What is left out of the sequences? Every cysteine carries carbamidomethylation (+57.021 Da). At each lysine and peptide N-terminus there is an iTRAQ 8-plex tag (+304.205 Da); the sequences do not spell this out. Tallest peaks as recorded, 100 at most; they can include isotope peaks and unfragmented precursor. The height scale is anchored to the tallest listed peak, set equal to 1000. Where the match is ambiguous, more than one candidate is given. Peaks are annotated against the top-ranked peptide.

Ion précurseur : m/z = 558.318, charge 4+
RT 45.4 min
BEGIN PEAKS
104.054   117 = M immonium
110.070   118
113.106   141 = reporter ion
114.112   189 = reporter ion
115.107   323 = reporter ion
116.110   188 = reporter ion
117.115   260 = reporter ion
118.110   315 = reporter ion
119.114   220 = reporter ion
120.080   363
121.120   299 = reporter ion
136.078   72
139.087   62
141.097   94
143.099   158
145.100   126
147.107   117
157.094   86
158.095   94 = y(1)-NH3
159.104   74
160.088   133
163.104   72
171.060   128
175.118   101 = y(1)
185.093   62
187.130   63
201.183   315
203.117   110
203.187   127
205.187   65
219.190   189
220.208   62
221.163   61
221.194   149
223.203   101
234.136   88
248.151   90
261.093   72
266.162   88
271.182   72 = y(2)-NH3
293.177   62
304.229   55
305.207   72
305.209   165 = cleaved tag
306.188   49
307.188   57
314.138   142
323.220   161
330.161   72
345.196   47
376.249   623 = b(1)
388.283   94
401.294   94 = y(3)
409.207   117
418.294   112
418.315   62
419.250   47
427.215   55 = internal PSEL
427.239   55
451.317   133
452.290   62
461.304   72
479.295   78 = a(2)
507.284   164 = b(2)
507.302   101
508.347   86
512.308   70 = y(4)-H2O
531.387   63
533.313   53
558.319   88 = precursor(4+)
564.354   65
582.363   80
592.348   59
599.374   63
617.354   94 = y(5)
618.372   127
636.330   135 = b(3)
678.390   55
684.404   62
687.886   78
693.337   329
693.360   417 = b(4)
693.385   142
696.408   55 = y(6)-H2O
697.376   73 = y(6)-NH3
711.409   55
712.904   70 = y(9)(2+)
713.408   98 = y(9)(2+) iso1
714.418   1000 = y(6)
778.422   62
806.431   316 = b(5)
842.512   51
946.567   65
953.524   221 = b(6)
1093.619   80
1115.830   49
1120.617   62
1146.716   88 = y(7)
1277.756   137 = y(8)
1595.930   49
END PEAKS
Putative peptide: AMEGIFMKPSELLR
Confidence in the match: confident
Elemental formula: C86[13C]14H168N24[15N]2O26S2 | Theoretical neutral mass: 2229.2475 Da | Backbone bonds with an ion: 11 of 13 | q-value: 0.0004 | Precursor neutral mass: 2229.243 Da | Residues the ladder does not order: S10-E11

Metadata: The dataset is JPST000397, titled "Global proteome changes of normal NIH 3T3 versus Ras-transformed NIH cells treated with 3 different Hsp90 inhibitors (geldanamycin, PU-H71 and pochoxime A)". The sample was sourced from Mus musculus. Sample conditions: material: cultured fibroblast cells; time: 24 h treatment; medium: DMEM with 10% fetal bovine serum; mixed in run: normal NIH-3T3 and Ras-transformed NIH-3T3 cells treated with vehicle (DMSO), geldanamycin, PU-H71 or pochoxime A. The sample was digested using trypsin. Instrument: TripleTOF 5600.